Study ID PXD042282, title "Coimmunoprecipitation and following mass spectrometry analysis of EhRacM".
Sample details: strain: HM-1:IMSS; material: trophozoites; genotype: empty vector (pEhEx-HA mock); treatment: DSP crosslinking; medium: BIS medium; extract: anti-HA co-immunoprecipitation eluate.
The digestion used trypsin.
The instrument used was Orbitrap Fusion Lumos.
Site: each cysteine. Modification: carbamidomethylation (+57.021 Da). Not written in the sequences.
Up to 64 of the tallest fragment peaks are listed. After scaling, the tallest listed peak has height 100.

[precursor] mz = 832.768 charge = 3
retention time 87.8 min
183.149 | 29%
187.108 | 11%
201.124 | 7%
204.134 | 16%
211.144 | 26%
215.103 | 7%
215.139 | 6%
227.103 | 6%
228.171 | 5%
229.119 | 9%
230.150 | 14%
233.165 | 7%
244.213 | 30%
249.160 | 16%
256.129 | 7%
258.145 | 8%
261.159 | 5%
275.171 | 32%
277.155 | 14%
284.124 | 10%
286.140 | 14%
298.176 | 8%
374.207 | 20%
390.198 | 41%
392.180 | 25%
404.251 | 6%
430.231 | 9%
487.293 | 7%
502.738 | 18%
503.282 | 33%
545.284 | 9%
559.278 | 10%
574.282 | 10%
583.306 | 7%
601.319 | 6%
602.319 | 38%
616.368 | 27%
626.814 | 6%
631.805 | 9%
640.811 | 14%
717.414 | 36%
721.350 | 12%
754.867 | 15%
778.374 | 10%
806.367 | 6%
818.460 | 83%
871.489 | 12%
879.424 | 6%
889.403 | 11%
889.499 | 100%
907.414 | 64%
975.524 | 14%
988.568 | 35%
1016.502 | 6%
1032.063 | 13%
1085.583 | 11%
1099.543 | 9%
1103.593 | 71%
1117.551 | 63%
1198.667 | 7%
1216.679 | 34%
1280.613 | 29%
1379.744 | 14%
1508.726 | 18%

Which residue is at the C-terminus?
Lysine, K.

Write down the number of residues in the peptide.
The peptide is 24 residues long.

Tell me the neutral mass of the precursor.
That works out to 2495.282 Da: (m/z − 1.00728) × 3.

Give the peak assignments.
{"y9": 889.499, "y8": 818.460, "y11": 1103.593, "b9": 907.414, "b11": 1117.551, "y4": 390.198, "PLYLD internal": 602.319, "y7": 717.414, "y10": 988.568, "y12": 1216.679, "y5": 503.282, "y3": 275.171, "b12": 1280.613, "PL-CO internal": 183.149, "y6": 616.368, "PL internal": 211.144, "YLD internal": 392.180, "PLY internal": 374.207, "b10++": 502.738, "b14": 1508.726, "y2": 204.134, "LY-CO internal": 249.160, "b14++": 754.867, "DVA internal": 286.140, "y13": 1379.744, "b2": 230.150, "b12++": 640.811, "LY internal": 277.155, "y9-H2O": 871.489, "b7": 721.350, "y2-NH3": 187.108, "b9-H2O": 889.403, "y11-H2O": 1085.583, "b11++": 559.278, "b6": 574.282, "GEP internal": 284.124, "b8": 778.374, "b12-H2O++": 631.805, "LD internal": 229.119, "b4": 430.231, "b11-H2O": 1099.543, "y3-NH3": 258.145, "PLYL internal": 487.293, "LD-CO internal": 201.124, "y12-H2O": 1198.667, "DV internal": 215.103, "TL internal": 215.139, "EP internal": 227.103, "a9": 879.424}

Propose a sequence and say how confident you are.
1. TKEAGSFGEPLYLDVATTLLDAGK (confidence 0.99)

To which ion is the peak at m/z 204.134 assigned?
m/z 204.134: y2, the last 2 residues (GK), charge 1+.

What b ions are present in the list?
b2, b4, b6, b7, b8, b9, b10, b11, b12 and b14.

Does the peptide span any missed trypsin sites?
Missed sites: 1, after K2.